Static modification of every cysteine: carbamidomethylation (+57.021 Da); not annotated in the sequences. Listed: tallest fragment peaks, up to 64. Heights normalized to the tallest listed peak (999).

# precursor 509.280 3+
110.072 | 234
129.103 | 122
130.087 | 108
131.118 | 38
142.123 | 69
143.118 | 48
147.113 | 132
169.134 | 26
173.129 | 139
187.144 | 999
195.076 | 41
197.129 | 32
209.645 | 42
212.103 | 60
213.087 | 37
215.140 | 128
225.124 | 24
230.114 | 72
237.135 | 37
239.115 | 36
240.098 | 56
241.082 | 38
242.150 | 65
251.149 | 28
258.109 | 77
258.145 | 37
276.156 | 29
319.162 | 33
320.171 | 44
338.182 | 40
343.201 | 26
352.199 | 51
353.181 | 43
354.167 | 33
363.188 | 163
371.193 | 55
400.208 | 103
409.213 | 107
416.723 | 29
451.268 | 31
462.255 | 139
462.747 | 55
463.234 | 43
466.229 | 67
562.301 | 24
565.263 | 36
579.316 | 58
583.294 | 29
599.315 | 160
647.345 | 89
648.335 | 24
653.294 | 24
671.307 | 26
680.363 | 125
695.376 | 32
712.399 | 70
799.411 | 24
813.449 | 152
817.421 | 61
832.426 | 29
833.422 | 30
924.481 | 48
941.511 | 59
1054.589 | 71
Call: TIQELQTLHVSEK
Probability correct: 99%
PTMs: none; Formula: C66H112N18O23; Intensity explained: 69%; Cleavages seen: 11 of 12; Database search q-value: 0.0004; Protein: Apolipoprotein B-100 (APOB, A0A8M1F8I6); Precursor neutral mass: 1524.818 Da
Peak assignments:
147.113 y1
276.156 y2
363.188 y3
462.255 y4
599.315 y5
712.399 y6
813.449 y7
941.511 y8
1054.589 y9
215.140 b2
343.201 b3
129.103 y1-H2O
130.087 y1-NH3
258.145 y2-H2O
924.481 y8-NH3
462.747 y8-NH3^2
647.345 y11-H2O^2
197.129 b2-H2O
695.376 b6-H2O
187.144 a2
212.103 QT-H2O internal
230.114 QT internal
237.135 HV internal
240.098 QE-H2O internal
242.150 IQ internal
251.149 LH internal
258.109 QE internal
352.199 TLH internal
353.181 IQE-H2O internal
371.193 IQE internal
451.268 TLHV internal
110.072 Imm-H
Likely co-fragmented peptide: SLHTLFGDK (2+, m/z 509.27): y3 319.162, b3 338.182, y4 466.229, y5 579.316, y6 680.363, y7 817.421

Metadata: The origin of the sample is Ursus arctos arctos. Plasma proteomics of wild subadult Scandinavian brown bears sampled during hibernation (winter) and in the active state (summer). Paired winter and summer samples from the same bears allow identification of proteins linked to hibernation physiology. Sample details: material: blood plasma (EDTA); extract: 50K MWCO filter permeate. The peptides come from proteins digested with trypsin. MS2 spectra: HCD, acquired on Q Exactive HF.